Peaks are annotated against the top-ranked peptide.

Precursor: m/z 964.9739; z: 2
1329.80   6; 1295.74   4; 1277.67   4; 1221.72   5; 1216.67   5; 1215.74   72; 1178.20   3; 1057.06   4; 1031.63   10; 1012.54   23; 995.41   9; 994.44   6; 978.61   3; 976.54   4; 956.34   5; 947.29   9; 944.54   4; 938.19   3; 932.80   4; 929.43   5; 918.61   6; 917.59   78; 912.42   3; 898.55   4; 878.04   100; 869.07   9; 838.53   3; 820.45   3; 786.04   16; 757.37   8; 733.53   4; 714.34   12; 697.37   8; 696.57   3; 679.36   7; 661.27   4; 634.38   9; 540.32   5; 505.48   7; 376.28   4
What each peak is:
376.28: y1
505.48: y2
634.38: y3
733.53: y4
917.59: y6
1031.63: y7
1215.74: y9
1329.80: y10
786.04: y13++
878.04: y15++
714.34: b8
898.55: b10
1012.54: b11
1295.74: b14
869.07: y15-H2O++
697.37: b8-NH3
994.44: b11-H2O
995.41: b11-NH3
1277.67: b14-H2O
918.61: y6 iso1
1216.67: y9 iso1
Sequence: SSPSGPSNPSNPSVEEK[TMT6plex], confident
Modifications: a TMT 6/10/11-plex tag on K17 | Chemical formula: C77[13C]4H130N21[15N]O32 | Theoretical neutral mass: 1927.9326 Da | Mass error: +0.3 ppm | Intensity explained: 82% | Backbone bonds with an ion: 10 of 16 | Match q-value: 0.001 | Protein match: BRI3-binding protein (BRI3BP, Q8WY22) | Location: 207-223 | Species: Homo sapiens | Observed mass: 1927.933 Da | Order not shown by the fragments: P3-S4, G5-S7, P9-S10, P12-S13

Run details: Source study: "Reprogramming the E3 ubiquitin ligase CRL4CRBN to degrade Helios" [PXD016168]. Sample: Homo sapiens. Sample details: run type: fraction series; strain: Jurkat; material: cells; health: T-cell acute lymphoblastic leukemia cell line; time: 4 hours; tmt channels: vehicle (DMSO) x3, ALV1 1 µM, ALV2 1 µM; fraction: 21. The peptides come from proteins digested with trypsin. Setup: Orbitrap Fusion Lumos, CID. Fragment tolerance: 0.5 m/z.